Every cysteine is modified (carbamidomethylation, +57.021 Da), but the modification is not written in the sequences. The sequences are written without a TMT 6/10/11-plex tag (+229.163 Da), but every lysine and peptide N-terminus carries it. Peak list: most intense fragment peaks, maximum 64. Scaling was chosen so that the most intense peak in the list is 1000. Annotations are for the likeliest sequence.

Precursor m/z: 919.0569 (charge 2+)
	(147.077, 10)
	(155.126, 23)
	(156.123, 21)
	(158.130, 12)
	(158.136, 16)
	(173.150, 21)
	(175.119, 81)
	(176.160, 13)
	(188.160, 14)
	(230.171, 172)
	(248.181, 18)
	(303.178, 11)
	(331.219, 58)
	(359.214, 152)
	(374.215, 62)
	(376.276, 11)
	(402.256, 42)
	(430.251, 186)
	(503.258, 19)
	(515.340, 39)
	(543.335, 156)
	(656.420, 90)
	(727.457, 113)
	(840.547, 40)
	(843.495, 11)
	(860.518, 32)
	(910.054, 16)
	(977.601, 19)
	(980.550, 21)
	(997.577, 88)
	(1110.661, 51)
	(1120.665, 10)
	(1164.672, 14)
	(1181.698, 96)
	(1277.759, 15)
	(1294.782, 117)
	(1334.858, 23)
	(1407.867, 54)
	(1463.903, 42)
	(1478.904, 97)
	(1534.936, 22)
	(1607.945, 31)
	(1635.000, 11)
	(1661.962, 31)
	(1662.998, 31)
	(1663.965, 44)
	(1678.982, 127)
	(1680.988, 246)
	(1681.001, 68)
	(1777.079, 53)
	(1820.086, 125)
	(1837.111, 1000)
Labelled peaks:
  175.119 y1
  303.178 y2
  374.215 y3
  503.258 y4
  860.518 y5
  997.577 y6
  1110.661 y7
  1181.698 y8
  1294.782 y9
  1407.867 y10
  1478.904 y11
  359.214 b1
  430.251 b2
  543.335 b3
  656.420 b4
  727.457 b5
  840.547 b6
  977.601 b7
  1334.858 b8
  1463.903 b9
  1534.936 b10
  1662.998 b11
  843.495 y5-NH3
  980.550 y6-NH3
  1164.672 y8-NH3
  1277.759 y9-NH3
  331.219 a1
  402.256 a2
  515.340 a3
  1635.000 a11
  910.054 parent-H2O(2+)
  1837.111 parent
  230.171 cleaved tag
Match: EAILAIHKEAQR
Probability: 0.99
Monoisotopic mass: 1836.0987 Da; Bond coverage: 11 of 11; Precursor neutral mass: 1836.099 Da; Order taken from the database: none

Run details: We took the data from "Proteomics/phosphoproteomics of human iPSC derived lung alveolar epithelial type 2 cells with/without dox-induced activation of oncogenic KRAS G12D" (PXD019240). The material is from Homo sapiens. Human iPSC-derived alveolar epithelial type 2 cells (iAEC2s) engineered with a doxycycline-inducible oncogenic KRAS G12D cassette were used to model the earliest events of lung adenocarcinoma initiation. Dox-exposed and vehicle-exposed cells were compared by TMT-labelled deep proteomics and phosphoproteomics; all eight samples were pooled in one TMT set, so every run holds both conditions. Sample details: strain: iPSC line with NKX2-1 GFP and SFTPC tdTomato reporters; material: iPSC-derived alveolar epithelial type 2 cells; genotype: doxycycline-inducible KRAS G12D in AAVS1; extract: whole proteome; tmt mix: doxycycline vs vehicle. Enzymatic digestion was performed using trypsin. Instrument of acquisition: Q Exactive HF-X. Fragment m/z values are singly charged equivalents where a charge could be assigned, and as recorded otherwise.